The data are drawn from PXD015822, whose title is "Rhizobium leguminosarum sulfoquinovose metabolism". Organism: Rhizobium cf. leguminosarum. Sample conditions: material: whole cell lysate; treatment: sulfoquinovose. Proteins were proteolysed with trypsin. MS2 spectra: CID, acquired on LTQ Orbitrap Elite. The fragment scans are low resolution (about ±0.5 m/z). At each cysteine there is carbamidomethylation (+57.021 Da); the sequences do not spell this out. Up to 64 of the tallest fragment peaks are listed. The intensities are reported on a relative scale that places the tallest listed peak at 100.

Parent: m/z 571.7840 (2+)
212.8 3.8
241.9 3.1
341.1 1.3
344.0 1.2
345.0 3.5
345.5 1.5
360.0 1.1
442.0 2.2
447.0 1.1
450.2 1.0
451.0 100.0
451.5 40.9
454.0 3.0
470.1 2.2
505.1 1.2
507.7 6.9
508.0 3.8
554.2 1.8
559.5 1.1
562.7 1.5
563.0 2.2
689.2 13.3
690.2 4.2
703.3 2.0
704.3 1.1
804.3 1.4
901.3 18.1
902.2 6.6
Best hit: AGLPDPTMNAR, probability 99%
Modifications: none; Chemical formula: C47H79N15O16S; Calculated monoisotopic mass: 1141.5550 Da; Error: -1.4 ppm; Share of listed intensity explained: 69%; Bonds covered: 4 of 10; Residues the ladder does not order: A1-G2, P4-D5, P6-M8, N9-R11
What each peak is:
212.8 3.8 (?)
241.9 3.1 (b3)
341.1 1.3 (?)
344.0 1.2 (?)
345.0 3.5 (y6²⁺)
345.5 1.5 (?)
360.0 1.1 (y3)
442.0 2.2 (?)
447.0 1.1 (?)
450.2 1.0 (?)
451.0 100.0 (y8²⁺)
451.5 40.9 (?)
454.0 3.0 (b5)
470.1 2.2 (?)
505.1 1.2 (?)
507.7 6.9 (y9²⁺)
508.0 3.8 (?)
554.2 1.8 (?)
559.5 1.1 (?)
562.7 1.5 (?)
563.0 2.2 (?)
689.2 13.3 (y6)
690.2 4.2 (y6+i)
703.3 2.0 (?)
704.3 1.1 (?)
804.3 1.4 (?)
901.3 18.1 (y8)
902.2 6.6 (y8+i)